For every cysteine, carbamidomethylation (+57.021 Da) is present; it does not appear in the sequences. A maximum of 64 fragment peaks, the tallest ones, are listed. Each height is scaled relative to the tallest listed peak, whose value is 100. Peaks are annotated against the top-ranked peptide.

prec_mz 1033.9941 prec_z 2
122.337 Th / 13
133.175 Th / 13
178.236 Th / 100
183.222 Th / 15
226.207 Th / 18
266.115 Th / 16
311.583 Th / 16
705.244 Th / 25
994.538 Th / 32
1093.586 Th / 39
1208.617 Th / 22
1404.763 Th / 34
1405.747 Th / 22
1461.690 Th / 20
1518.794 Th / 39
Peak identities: 994.54 = y9; 1093.59 = y10; 1208.62 = y11; 1404.76 = y13; 1518.79 = y15
Ranked matches:
- TTDACGGPVDVVLNFGTTSR: 90%
Mods: only the fixed ones
Calculated monoisotopic mass: 2065.9739 Da
Precursor error: -0.1 ppm
Share of listed intensity explained: 39%
Bond coverage: 5 of 19

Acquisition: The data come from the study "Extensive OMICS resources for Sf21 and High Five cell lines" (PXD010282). The study's record names Spodoptera frugiperda and Trichoplusia ni. Sample conditions: strain: High Five; material: cells; extract: tryptic peptides, high pH reversed-phase prefractionated; method: MaxQuant Andromeda peak list, HCD FTMS. Protease for the digest: trypsin. Processing: isotope clusters collapsed and converted to charge 1; other peaks left as measured.